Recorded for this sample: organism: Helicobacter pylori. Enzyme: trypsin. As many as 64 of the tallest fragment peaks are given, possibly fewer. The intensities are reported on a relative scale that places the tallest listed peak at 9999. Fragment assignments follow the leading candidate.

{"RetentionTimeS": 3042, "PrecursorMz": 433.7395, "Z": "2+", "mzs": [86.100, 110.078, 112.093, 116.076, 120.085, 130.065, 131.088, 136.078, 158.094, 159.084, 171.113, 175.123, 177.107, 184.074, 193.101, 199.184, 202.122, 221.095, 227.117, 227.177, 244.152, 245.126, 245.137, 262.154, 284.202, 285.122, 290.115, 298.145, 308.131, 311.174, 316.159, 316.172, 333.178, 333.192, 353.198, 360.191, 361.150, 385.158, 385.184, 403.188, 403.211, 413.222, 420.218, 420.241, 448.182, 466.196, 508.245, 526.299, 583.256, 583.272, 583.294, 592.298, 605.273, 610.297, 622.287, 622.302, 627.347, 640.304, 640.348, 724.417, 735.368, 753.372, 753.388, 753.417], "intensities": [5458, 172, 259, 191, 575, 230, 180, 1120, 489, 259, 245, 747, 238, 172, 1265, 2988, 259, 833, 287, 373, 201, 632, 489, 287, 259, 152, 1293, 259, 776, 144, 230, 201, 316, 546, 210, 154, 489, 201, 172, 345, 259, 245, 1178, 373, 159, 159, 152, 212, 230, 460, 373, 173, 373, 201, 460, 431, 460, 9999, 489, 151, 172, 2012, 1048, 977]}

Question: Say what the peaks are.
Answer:
  640.304 y6
  86.100 immonium L/I
  199.184 a2
  420.218 y4
  136.078 immonium Y
  753.388 y7
  221.095 GY internal
  175.123 y1
  245.126 y2-NH3
  333.192 y3
  158.094 y1-NH3
  622.302 y6-H2O
  227.177 b2
  583.294 y5
  403.188 y4-NH3
  262.154 y2
  284.202 b3
  171.113 LG internal
  316.159 y3-NH3
  735.368 y7-H2O

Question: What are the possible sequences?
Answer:
1. ILGYSASR: 0.99

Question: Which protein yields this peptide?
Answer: UvrABC system protein A (uvrA, P56474, Helicobacter pylori), residues 714 to 721.

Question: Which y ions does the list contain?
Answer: y1, y2, y3, y4, y5, y6 and y7.

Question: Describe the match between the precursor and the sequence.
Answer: Calc. m/z 433.7402, error -1.5 ppm.

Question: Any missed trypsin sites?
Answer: Count: 0.